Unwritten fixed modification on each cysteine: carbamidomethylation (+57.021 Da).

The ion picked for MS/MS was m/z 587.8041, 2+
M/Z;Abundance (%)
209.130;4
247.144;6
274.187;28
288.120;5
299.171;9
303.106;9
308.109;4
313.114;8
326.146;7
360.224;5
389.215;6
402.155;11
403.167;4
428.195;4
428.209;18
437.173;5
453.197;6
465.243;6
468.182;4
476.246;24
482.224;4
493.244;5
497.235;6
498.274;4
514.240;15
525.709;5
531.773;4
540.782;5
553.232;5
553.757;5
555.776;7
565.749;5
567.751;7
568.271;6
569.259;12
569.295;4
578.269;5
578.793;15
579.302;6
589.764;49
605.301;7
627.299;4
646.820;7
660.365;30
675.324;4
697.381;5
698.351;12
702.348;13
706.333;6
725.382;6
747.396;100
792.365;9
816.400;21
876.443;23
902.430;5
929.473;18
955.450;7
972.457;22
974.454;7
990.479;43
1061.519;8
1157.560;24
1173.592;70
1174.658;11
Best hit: IANESALSDVR [very strong]
PTMs: none | Formula: C48H83N15O19 | Calculated mass: 1173.5990 Da | Error: -4.5 ppm | Share of listed intensity explained: 41% | Source protein: Citrate synthase (Amuc_1572, B2ULK6) | Measured neutral mass: 1173.594 Da | Order taken from the database: A6-L7, V10-R11
Interpreted peaks: y2 274.187 | y3 389.215 | y4 476.246 | y6 660.365 | y7 747.396 | y8 876.443 | y9 990.479 | y10 1061.519 | b3 299.171 | b4 428.209 | b5-H2O 497.235 | b6-H2O 568.271 | b6-NH3 569.259 | parent-H2O++ 578.793 | ESA internal 288.120

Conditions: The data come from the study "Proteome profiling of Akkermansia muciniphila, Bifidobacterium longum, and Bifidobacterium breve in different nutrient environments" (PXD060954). The sample was sourced from Akkermansia muciniphila ATCC BAA-835. The study asks how glycans shape growth and protein expression of Akkermansia muciniphila, Bifidobacterium breve and Bifidobacterium longum in monoculture and pairwise co-culture. Cultures were grown anaerobically for 24 h in BHI base medium alone or with glucose + N-acetylglucosamine, mucin or arabinoxylan, with three biological replicates each, and analysed by label-free proteomics. Recorded for this sample: strain: ATCC BAA-835; treatment: monoculture; medium: BHI base medium; material: cell pellet; time: 24 h. Protein cleavage by trypsin. For these measurements the instrument was timsTOF Pro.